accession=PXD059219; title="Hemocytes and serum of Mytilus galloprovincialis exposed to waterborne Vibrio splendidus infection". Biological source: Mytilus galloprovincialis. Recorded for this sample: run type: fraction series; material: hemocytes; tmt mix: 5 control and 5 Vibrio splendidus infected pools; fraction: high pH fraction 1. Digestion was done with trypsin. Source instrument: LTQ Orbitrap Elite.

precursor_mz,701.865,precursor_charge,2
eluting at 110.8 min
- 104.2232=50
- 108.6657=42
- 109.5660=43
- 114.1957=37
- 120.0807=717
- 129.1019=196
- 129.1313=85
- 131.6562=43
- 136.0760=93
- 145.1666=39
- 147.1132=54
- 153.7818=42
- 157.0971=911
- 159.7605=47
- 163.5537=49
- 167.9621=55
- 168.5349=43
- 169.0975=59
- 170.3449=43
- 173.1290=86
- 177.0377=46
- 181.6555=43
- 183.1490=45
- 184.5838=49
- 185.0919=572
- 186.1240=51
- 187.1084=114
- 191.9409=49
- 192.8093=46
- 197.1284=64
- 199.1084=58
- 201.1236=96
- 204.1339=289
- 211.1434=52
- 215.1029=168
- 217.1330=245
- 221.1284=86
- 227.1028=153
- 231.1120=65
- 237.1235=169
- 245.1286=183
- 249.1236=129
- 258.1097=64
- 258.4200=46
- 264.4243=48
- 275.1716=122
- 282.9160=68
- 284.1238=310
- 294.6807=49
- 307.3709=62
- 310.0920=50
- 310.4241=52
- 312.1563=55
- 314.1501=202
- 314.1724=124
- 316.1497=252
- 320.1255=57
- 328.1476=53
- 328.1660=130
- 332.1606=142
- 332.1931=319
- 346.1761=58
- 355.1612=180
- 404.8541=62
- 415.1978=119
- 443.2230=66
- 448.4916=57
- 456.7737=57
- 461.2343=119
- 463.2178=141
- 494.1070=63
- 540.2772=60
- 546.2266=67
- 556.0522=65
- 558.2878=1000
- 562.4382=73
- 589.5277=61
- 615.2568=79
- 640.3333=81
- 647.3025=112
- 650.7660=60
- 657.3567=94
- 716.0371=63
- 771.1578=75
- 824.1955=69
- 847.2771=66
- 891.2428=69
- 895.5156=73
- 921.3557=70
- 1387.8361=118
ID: SPFTVDVVPEGAGK - 99%
PTMs: none; Elemental formula: C63H99N15O21; Bond coverage: 10 of 13; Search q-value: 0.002; Source protein: Calponin-homology (CH) domain-containing protein (MGAL_10B092334B, A0A8B6CEG0); Residues whose order the peaks leave open: S1-P2, T4-D6
Peak annotations: {"120.0807": "F immonium", "129.1019": "y1-H2O", "147.1132": "y1", "157.0971": "a2", "173.1290": "internal-TV-CO", "185.0919": "b2", "186.1240": "y2-H2O", "187.1084": "y2-NH3", "197.1284": "internal-VP", "199.1084": "internal-PE-CO", "201.1236": "internal-TV", "204.1339": "y2", "215.1029": "internal-VD", "217.1330": "internal-PF-CO", "221.1284": "internal-FT-CO", "227.1028": "internal-PE", "231.1120": "internal-FT-H2O", "245.1286": "internal-PF", "249.1236": "internal-FT", "258.1097": "internal-EGA", "275.1716": "y3", "284.1238": "internal-PEG", "314.1501": "b3-H2O", "314.1724": "internal-VDV", "316.1497": "internal-TVD", "328.1660": "internal-PFT-H2O", "332.1606": "b3", "332.1931": "y4", "346.1761": "internal-PFT", "355.1612": "internal-PEGA", "415.1978": "b4-H2O", "443.2230": "y5-H2O", "461.2343": "y5", "463.2178": "internal-FTVD", "540.2772": "y6-H2O", "558.2878": "y6", "640.3333": "y7-NH3", "647.3025": "b6", "657.3567": "y7"}